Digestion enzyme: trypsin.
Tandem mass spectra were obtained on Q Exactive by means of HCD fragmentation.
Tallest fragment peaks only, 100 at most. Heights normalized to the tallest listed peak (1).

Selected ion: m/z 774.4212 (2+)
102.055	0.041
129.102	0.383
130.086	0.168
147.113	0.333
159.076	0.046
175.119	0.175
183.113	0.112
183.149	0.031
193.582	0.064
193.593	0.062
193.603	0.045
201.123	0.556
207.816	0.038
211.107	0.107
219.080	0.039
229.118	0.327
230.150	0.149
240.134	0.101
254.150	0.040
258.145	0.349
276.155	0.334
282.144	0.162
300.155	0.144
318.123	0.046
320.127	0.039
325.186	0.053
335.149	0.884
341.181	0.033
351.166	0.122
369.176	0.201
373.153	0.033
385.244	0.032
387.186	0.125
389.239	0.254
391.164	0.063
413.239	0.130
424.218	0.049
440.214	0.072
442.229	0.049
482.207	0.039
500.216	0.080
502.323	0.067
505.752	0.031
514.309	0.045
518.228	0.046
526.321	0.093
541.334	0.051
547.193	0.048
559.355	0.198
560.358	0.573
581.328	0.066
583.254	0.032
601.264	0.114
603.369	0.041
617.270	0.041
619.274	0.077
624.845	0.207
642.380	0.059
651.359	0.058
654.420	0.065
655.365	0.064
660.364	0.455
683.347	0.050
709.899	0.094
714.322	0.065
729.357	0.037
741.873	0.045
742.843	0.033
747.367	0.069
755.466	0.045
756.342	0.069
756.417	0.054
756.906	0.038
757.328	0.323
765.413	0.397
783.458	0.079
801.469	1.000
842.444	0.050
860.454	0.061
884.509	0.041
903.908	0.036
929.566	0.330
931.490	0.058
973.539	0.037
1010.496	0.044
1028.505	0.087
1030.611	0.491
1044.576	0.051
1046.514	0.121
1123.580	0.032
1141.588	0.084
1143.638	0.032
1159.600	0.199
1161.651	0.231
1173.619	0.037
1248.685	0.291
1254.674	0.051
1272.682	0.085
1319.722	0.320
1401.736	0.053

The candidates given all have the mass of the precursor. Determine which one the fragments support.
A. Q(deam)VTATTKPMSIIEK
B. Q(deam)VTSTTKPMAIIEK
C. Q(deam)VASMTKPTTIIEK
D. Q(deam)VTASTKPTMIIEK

C, namely Q(deam)VASMTKPTTIIEK.

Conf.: very strong
Fragment ions: a1 (102.055), y1-H2O (129.102), y1-NH3 (130.086), y1 (147.113), internal-AS (159.076), a2 (201.123), b2-H2O (211.107), internal-SM (219.080), b2 (229.118), internal-TK (230.150), y2-H2O (258.145), y2 (276.155), b3-H2O (282.144), b3 (300.155), internal-SMT (320.127), b4-H2O (369.176), b4 (387.186), y3 (389.239), internal-ASMT (391.164), internal-PTTI (413.239), b5-H2O (500.216), y4 (502.323), b5 (518.228), internal-PTTII (526.321), y10^2 (581.328), b6-H2O (601.264), y5 (603.369), b6 (619.274), y11^2 (624.845), y12-H2O^2 (651.359), internal-PTTIIE (655.365), y12^2 (660.364), y13^2 (709.899), b7-H2O (729.357), b7 (747.367), prec-H2O^2 (765.413), y7-H2O (783.458), y7 (801.469), y8 (929.566), b10-H2O (1028.505), y9 (1030.611), b10 (1046.514), b11-H2O (1141.588), y10-H2O (1143.638), b11 (1159.600), y10 (1161.651), y11 (1248.685), b12-H2O (1254.674), b12 (1272.682), y12 (1319.722), b13 (1401.736)